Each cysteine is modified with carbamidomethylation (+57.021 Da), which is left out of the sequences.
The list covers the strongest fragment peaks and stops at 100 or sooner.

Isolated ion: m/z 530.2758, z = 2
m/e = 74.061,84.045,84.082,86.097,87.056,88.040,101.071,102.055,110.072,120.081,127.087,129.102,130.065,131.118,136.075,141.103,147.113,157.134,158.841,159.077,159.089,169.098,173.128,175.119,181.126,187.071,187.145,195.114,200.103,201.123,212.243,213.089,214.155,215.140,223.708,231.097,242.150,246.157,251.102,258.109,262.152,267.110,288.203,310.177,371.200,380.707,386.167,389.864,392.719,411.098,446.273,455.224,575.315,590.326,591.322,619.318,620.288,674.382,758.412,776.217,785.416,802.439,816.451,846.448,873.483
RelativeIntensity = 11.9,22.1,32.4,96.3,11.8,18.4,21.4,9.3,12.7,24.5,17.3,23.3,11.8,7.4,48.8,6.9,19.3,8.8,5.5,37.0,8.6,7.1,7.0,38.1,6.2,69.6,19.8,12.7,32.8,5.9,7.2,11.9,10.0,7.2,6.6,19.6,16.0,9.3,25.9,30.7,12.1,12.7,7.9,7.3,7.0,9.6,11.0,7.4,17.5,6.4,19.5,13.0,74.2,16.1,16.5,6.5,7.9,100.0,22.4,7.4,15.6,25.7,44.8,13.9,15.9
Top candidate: DAAQVEASLR
Posterior probability: 99%
Molecular formula: C43H74N14O17 | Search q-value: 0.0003 | Measured neutral mass: 1058.537 Da | Order not fixed by the main ion series: D1-A2, A7-S8
Marked peaks:
674.382: y6
86.097: immonium L/I
575.315: y5
187.071: b2
175.119: y1
159.077: a2
200.103: int(AQ)
258.109: b3
802.439: y7
84.045: immonium E-H2O
101.071: immonium Q
446.273: y4
88.040: a1
392.719: y7-H2O++
873.483: y8
785.416: y7-NH3
386.167: b4
102.055: immonium E
288.203: y2
173.128: int(SL-CO)
201.123: int(SL)

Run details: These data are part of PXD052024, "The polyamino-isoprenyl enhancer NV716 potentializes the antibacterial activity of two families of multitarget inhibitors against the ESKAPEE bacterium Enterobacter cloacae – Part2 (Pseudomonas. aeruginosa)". Derived from Pseudomonas aeruginosa BWHPSA046. Experimental condition: strain: PAO1; material: total cell lysate; extract: streptavidin enrichment of desthiobiotin-clicked proteins. Protease for the digest: trypsin. Spectrometer: Q Exactive Plus. Charge deconvolution was applied to those fragments whose charge was readable.